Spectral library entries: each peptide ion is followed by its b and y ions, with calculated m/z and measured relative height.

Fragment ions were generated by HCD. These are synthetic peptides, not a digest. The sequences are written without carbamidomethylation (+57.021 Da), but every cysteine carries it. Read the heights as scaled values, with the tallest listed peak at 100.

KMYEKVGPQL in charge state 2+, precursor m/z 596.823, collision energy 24
{1064.544, 100%} y9
{933.504, 92%} y8
{933.486, 92%} b8
{779.412, 14%} b6
{770.441, 14%} y7
{680.344, 7%} b5
{641.398, 11%} y6
{552.249, 9%} b4
{423.206, 7%} b3
{414.235, 15%} y4
{357.213, 7%} y3
{260.143, 14%} b2
{132.102, 6%} y1

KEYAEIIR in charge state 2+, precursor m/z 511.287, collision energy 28
{893.473, 100%} y7
{847.456, 3%} b7
{764.430, 99%} y6
{734.372, 4%} b6
{621.288, 2%} b5
{601.367, 26%} y5
{530.330, 14%} y4
{492.245, 2%} b4
{421.208, 6%} b3
{401.287, 10%} y3
{382.719, 1%} y6^2
{288.203, 4%} y2
{258.145, 7%} b2
{175.119, 10%} y1

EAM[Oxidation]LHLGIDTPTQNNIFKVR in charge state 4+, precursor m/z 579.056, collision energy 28
{1018.579, 3%} y8
{996.482, 3%} b9
{890.521, 8%} y7
{801.934, 4%} y14^2
{716.881, 16%} y12^2
{659.367, 19%} y11^2
{618.339, 3%} y16^3
{608.844, 100%} y10^2
{560.317, 31%} y9^2
{549.351, 14%} y4
{509.793, 7%} y8^2
{439.914, 4%} y11^3
{406.231, 36%} y10^3
{402.282, 4%} y3
{275.179, 2%} y4^2
{274.187, 4%} y2
{175.119, 11%} y1

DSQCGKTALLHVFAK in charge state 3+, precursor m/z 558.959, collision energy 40
{1074.525, 16%} b10
{999.599, 15%} y9
{961.441, 9%} b9
{898.551, 11%} y8
{848.357, 8%} b8
{827.514, 12%} y7
{777.320, 6%} b7
{714.430, 23%} y6
{672.876, 9%} y12^2
{606.296, 15%} b11^2
{601.346, 54%} y5
{491.155, 6%} b4
{464.287, 45%} y4
{414.261, 5%} y7^2
{365.218, 72%} y3
{357.719, 10%} y6^2
{331.125, 6%} b3
{301.176, 31%} y5^2
{218.150, 52%} y2
{203.066, 23%} b2
{183.113, 8%} y3^2
{147.113, 100%} y1

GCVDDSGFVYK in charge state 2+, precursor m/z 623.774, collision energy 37
{1029.489, 22%} y9
{930.420, 42%} y8
{815.393, 16%} y7
{700.366, 25%} y6
{613.334, 9%} y5
{556.313, 7%} y4
{409.245, 26%} y3
{317.128, 3%} b3
{310.176, 60%} y2
{218.059, 100%} b2
{147.113, 32%} y1

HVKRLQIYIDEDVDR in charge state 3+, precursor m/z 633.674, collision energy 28
{1137.542, 4%} y9
{1038.621, 2%} b8
{1024.458, 13%} y8
{881.478, 50%} y14^2
{875.557, 3%} b7
{862.952, 10%} b14^2
{861.395, 20%} y7
{831.944, 80%} y13^2
{805.438, 3%} b13^2
{767.897, 4%} y12^2
{762.473, 4%} b6
{755.904, 22%} b12^2
{748.311, 29%} y6
{698.391, 5%} b11^2
{633.870, 100%} b10^2
{576.356, 20%} b9^2
{519.814, 38%} b8^2
{504.241, 5%} y4
{438.282, 23%} b7^2
{389.214, 20%} y3
{381.740, 14%} b6^2
{237.135, 30%} b2
{175.119, 24%} y1

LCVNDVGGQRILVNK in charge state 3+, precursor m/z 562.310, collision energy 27
{1312.733, 1%} y12
{1212.615, 1%} b11
{1198.690, 1%} y11
{1099.531, 1%} b10
{1083.663, 1%} y10
{984.595, 4%} y9
{927.573, 1%} y8
{786.420, 38%} y14^2
{742.493, 1%} y6
{712.888, 1%} b13^2
{706.404, 100%} y13^2
{701.329, 1%} b6
{663.353, 1%} b12^2
{656.870, 40%} y12^2
{606.811, 1%} b11^2
{602.260, 1%} b5
{599.849, 6%} y11^2
{586.392, 1%} y5
{550.269, 1%} b10^2
{542.335, 11%} y10^2
{492.801, 6%} y9^2
{487.233, 1%} b4
{473.308, 1%} y4
{464.290, 1%} y8^2
{373.190, 3%} b3
{360.224, 2%} y3
{274.122, 28%} b2
{261.156, 5%} y2
{147.113, 3%} y1

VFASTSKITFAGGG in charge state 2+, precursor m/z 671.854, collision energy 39
{1096.563, 2%} y12
{1025.526, 3%} y11
{938.494, 2%} y10
{935.520, 3%} b9
{837.446, 6%} y9
{834.472, 3%} b8
{750.414, 5%} y8
{721.388, 2%} b7
{622.320, 4%} y7
{593.293, 1%} b6
{509.235, 3%} y6
{506.261, 1%} b5
{408.188, 4%} y5
{405.213, 4%} b4
{318.181, 19%} b3
{261.119, 13%} y4
{247.144, 100%} b2
{190.082, 25%} y3
{133.061, 34%} y2